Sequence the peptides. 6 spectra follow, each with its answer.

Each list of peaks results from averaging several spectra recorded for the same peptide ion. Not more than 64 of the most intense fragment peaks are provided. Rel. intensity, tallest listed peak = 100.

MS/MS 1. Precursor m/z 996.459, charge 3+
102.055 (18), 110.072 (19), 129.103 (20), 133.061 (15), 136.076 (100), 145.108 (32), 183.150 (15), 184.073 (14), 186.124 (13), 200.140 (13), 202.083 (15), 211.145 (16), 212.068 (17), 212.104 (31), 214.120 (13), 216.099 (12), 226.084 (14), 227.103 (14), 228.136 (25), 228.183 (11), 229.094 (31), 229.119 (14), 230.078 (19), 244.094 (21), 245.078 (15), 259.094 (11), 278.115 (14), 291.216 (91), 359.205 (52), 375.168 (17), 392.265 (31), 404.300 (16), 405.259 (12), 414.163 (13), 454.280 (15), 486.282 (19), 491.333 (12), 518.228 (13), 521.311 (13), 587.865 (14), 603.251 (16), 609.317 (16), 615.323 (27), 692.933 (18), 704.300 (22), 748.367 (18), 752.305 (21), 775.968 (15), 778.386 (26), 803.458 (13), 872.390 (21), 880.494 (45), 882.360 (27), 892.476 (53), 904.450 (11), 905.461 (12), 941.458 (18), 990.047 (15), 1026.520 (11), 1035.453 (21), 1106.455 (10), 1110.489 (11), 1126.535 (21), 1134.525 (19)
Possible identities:
#1 (+144.10)-VDPYEC(+57.02)T(+79.97)DPEEEFK(+144.10)PYEVTK(+144.10): 90%
Modifications: an iTRAQ 4-plex tag on the N-terminus, carbamidomethylation on C6, phosphorylation on T7, an iTRAQ 4-plex tag on K14 and an iTRAQ 4-plex tag on K20
Bond coverage: 7 of 19
Assigned peaks: 291.216: y1, 392.265: y2, 491.333: y3, 880.494: y6, 892.476: y12++, 359.205: b2, 748.367: b5, 1106.455: b8-H3PO4, 904.450: int PEEEFK(+144.10), 102.055: imm. E, 136.076: imm. Y, 145.108: whole tag, 905.461: int PEEEFK(+144.10) M+1

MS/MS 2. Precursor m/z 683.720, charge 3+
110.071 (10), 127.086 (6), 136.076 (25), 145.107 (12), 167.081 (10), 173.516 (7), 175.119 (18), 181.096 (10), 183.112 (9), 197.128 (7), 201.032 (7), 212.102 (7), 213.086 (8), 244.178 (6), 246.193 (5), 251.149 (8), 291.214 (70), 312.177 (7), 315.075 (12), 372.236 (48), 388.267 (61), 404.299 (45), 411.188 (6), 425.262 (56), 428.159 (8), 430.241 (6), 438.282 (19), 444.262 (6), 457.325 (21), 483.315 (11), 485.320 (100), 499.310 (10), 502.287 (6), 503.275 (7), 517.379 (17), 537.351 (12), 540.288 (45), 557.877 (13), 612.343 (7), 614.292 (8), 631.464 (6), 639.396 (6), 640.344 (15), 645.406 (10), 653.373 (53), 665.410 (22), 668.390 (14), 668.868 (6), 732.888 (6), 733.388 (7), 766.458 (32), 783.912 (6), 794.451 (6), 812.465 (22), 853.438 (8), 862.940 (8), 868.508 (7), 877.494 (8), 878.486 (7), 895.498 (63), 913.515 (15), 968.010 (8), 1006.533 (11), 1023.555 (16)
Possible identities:
#1 (+144.10)-VQLPTETLQELLDLHR: 99%
Modifications: an iTRAQ 4-plex tag on the N-terminus
Bond coverage: 13 of 15
Assigned peaks: 175.119: y1, 312.177: y2, 425.262: y3, 540.288: y4, 653.373: y5, 766.458: y6, 895.498: y7, 1023.555: y8, 244.178: b1, 372.236: b2, 485.320: b3, 812.465: b6, 913.515: b7, 877.494: y7-H2O, 1006.533: y8-NH3, 503.275: y8-H2O++, 665.410: b5-H2O, 794.451: b6-H2O, 457.325: a3, 251.149: int LH, 110.071: imm. H, 145.107: whole tag, 878.486: y7-H2O M+1

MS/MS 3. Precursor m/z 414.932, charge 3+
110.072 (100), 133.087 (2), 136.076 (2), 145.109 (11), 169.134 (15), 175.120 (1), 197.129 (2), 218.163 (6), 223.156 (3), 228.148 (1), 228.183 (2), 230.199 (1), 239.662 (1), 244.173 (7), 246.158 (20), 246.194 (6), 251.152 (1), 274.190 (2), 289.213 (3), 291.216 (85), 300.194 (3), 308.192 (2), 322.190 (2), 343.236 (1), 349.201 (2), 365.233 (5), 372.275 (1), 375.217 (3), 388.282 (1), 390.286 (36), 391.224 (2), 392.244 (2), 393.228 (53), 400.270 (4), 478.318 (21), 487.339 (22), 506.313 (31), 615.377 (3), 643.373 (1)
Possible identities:
#1 (+144.10)-TFIHIPVK(+144.10): 99%
Modifications: an iTRAQ 4-plex tag on the N-terminus and an iTRAQ 4-plex tag on K8
Bond coverage: 7 of 7
Assigned peaks: 291.216: y1, 390.286: y2, 487.339: y3, 244.173: y3++, 246.158: b1, 393.228: b2, 506.313: b3, 643.373: b4, 322.190: b4++, 274.190: y1-NH3, 372.275: y2-H2O, 375.217: b2-H2O, 218.163: a1, 365.233: a2, 478.318: a3, 615.377: a4, 169.134: int PV-CO, 197.129: int PV, 223.156: int IH-CO, 251.152: int IH, 110.072: imm. H, 145.109: whole tag

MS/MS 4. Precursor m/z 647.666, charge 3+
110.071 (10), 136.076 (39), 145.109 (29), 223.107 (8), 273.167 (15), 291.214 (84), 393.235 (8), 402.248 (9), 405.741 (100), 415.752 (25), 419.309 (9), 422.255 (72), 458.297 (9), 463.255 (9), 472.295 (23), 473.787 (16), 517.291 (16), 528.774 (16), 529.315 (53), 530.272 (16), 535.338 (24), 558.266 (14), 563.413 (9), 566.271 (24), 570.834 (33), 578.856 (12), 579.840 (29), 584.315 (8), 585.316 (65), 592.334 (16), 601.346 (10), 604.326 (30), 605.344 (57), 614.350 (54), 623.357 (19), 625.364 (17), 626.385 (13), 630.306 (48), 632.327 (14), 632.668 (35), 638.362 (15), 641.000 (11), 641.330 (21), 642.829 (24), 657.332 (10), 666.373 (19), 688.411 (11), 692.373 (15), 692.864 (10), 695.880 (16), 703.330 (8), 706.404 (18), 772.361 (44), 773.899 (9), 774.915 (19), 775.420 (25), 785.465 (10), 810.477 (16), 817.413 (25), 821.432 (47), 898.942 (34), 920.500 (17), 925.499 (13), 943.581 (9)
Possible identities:
#1 (+144.10)-YSYVDIMDSC(+57.02)K(+144.10)K(+144.10): 99%
Modifications: an iTRAQ 4-plex tag on the N-terminus, carbamidomethylation on C10, an iTRAQ 4-plex tag on K11 and an iTRAQ 4-plex tag on K12
Bond coverage: 10 of 11
Assigned peaks: 291.214: y1, 563.413: y2, 810.477: y4, 405.741: y4++, 925.499: y5, 463.255: y5++, 528.774: y6++, 585.316: y7++, 642.829: y8++, 692.373: y9++, 773.899: y10++, 817.413: y11++, 558.266: b3, 657.332: b4, 772.361: b5, 530.272: a3, 136.076: imm. Y, 145.109: whole tag, 692.864: y9++ M+1

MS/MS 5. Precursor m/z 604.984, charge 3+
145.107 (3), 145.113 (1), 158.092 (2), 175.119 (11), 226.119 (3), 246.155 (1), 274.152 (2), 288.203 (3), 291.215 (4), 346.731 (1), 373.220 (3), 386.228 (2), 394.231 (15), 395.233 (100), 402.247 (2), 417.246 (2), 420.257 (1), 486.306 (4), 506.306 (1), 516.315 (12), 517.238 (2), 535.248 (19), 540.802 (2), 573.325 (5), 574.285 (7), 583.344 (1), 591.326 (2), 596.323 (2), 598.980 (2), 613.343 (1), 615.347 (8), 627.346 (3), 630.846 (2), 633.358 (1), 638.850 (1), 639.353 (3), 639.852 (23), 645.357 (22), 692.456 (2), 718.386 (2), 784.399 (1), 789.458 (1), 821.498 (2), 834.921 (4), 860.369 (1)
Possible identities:
#1 (+144.10)-TSSDPTC(+57.02)VEK(+144.10)EK(+144.10): 99%
Modifications: an iTRAQ 4-plex tag on the N-terminus, carbamidomethylation on C7, an iTRAQ 4-plex tag on K10 and an iTRAQ 4-plex tag on K12
Bond coverage: 8 of 11
Assigned peaks: 291.215: y1, 420.257: y2, 692.456: y3, 346.731: y3++, 821.498: y4, 540.802: y6++, 591.326: y7++, 639.852: y8++, 784.399: y11++, 246.155: b1, 535.248: b4, 402.247: y2-H2O, 630.846: y8-H2O++, 517.238: b4-H2O, 598.980: precursor-H2O+++, 145.107: whole tag

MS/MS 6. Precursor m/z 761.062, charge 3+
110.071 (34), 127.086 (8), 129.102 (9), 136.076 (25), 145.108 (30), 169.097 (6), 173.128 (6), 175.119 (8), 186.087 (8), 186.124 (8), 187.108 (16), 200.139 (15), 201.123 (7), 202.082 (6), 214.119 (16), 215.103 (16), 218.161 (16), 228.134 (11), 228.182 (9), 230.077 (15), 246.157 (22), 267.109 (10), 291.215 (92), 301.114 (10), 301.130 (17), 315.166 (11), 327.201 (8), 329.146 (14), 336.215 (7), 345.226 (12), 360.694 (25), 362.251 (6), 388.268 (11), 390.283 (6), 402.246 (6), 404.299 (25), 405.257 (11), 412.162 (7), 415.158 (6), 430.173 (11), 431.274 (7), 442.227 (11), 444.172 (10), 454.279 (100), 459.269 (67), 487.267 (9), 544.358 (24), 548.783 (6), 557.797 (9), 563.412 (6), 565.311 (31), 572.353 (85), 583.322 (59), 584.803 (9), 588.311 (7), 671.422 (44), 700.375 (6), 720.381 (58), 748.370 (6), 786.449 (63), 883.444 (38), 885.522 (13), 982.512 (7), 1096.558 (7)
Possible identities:
#1 (+144.10)-TVNLVDVNDANVYHEYK(+144.10): 99%
Modifications: an iTRAQ 4-plex tag on the N-terminus and an iTRAQ 4-plex tag on K17
Bond coverage: 14 of 16
Protein match: P-type sodium-transporting ATPase4 (ATP4, A0A143ZZK9)
Protein's organism: Plasmodium falciparum
Assigned peaks: 291.215: y1, 454.279: y2, 583.322: y3, 720.381: y4, 360.694: y4++, 883.444: y5, 442.227: y5++, 982.512: y6, 1096.558: y7, 548.783: y7++, 748.370: y11++, 246.157: b1, 345.226: b2, 459.269: b3, 572.353: b4, 671.422: b5, 786.449: b6, 885.522: b7, 565.311: y3-H2O, 218.161: a1, 431.274: a3, 544.358: a4, 186.087: int AN, 186.124: int VN-CO, 187.108: int VD-CO, 200.139: int NL-CO, 202.082: int ND-CO, 214.119: int VN, 215.103: int VD, 228.134: int NL, 230.077: int ND, 267.109: int HE, 301.114: int NDA, 301.130: int YH, 327.201: int VNL, 329.146: int DVN, 412.162: int YHE-H2O, 415.158: int NDAN, 430.173: int YHE, 444.172: int DVND, 110.071: imm. H, 136.076: imm. Y, 145.108: whole tag

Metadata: Source species: Plasmodium falciparum. Precursors were fragmented using HCD.